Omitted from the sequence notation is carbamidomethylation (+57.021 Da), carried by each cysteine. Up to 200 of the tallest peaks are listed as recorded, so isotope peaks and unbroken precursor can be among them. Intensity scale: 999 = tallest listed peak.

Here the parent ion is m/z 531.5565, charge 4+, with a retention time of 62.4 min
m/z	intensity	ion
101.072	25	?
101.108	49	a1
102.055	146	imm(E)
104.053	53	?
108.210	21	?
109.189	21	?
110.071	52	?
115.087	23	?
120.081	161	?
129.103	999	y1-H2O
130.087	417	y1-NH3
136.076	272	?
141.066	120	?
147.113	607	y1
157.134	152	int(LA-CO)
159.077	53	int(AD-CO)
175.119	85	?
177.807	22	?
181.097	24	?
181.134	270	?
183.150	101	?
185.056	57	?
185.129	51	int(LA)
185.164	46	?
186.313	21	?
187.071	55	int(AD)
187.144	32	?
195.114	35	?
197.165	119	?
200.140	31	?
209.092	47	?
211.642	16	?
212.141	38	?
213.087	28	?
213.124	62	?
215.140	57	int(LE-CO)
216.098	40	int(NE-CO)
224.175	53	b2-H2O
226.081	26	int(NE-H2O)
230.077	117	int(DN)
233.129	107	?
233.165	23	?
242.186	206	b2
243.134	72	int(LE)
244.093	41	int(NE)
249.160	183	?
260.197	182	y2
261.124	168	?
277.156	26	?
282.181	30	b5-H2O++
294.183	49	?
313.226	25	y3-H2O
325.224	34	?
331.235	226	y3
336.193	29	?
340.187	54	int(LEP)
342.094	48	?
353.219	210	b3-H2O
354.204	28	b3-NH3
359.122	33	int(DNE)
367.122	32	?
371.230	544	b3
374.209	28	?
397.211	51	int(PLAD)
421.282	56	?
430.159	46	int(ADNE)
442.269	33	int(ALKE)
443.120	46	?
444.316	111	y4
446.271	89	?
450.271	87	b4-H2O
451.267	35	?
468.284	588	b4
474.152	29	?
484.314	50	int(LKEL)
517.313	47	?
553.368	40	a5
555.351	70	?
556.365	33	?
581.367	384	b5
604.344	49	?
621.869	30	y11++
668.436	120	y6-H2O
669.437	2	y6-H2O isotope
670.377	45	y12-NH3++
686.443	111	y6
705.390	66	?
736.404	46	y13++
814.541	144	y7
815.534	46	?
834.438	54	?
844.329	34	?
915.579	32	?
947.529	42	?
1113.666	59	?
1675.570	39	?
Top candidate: KLEPLADNEDALKELIAIK (confident, 99%)
Monoisotopic mass: 2122.1885 Da | From protein: Alpha-1,4 glucan phosphorylase (glgP, A0A0B7H314) | Location: 497-515 | Order not shown by the fragments: K1-L2, D7-N8, E9-L12, E14-L15

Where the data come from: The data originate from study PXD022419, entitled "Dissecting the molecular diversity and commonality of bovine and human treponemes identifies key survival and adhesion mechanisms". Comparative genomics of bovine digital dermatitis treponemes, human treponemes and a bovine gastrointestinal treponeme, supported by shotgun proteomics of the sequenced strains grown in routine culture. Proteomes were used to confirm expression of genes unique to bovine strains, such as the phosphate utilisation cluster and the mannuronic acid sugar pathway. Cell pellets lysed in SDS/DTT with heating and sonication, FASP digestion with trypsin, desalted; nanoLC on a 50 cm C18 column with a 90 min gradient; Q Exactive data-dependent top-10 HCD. Conditions of this sample: material: cell pellet. Enzyme: trypsin. Recorded on Q Exactive.